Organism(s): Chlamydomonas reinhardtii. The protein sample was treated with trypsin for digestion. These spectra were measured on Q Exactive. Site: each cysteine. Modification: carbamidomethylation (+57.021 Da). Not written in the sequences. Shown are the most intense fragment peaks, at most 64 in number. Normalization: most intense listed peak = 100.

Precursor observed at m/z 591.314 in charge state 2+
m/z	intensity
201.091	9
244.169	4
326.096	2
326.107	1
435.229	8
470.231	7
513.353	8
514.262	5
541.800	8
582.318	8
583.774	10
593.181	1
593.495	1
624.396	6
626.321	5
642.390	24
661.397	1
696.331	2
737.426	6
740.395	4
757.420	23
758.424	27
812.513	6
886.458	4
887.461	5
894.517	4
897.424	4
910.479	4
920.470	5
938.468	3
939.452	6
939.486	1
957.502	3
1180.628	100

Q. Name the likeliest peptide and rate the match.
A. [Gln->pyro-Glu]-QLAEDELRPK
Estimated probability: 99%

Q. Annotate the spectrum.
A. 244.169 is y2, 435.229 is y7-NH3 2+, 513.353 is y4, 514.262 is int. DELR, 582.318 is parent-H2O 2+, 642.390 is y5, 740.395 is y6-NH3, 757.420 is y6, 886.458 is y7, 938.468 is b8, 939.486 is y8-H2O, 957.502 is y8